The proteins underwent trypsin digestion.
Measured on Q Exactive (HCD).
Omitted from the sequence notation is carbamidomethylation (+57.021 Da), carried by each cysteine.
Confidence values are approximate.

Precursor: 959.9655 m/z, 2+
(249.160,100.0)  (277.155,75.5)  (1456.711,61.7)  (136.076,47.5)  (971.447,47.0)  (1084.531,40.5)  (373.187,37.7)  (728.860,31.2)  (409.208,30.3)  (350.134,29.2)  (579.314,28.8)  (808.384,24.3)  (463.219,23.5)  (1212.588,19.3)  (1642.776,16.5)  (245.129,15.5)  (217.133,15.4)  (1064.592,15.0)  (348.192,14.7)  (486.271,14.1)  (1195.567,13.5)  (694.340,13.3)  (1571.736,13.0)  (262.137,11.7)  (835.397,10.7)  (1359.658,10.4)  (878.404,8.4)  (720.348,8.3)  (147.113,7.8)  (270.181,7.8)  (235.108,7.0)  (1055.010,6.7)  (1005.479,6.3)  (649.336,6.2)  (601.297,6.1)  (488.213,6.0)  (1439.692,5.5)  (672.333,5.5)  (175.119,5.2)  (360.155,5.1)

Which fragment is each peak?
147.113: y1
262.137: y2
409.208: y3
579.314: y5
694.340: y6
808.384: y7
971.447: y8
1084.531: y9
1212.588: y10
1359.658: y11
1456.711: y12
728.860: y12^2+
1571.736: y13
1642.776: y14
277.155: b2
348.192: b3
463.219: b4
835.397: b7
1195.567: y10-NH3
1439.692: y12-NH3
720.348: y12-NH3^2+
249.160: a2
217.133: int PF-CO
235.108: int YA
245.129: int PF
350.134: int YAD
360.155: int DPF
373.187: int PFQ
486.271: int PFQL
488.213: int DPFQ
649.336: int PFQLY
136.076: imm(Y)

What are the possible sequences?
IYADPFQLYNDGIFDK - 99%

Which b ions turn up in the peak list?
b2, b3, b4 and b7.

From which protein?
Uncharacterized protein (PSYICH_LOCUS10087, A0A9P0GHP2), residues 240 to 255.

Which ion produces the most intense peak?
Assignment for m/z 249.160: a2, i.e. the first 2 residues (IY), charge 1+, minus CO.

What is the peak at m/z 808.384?
The annotation at m/z 808.384 is y7, which stands for the last 7 residues (NDGIFDK), charge 1+.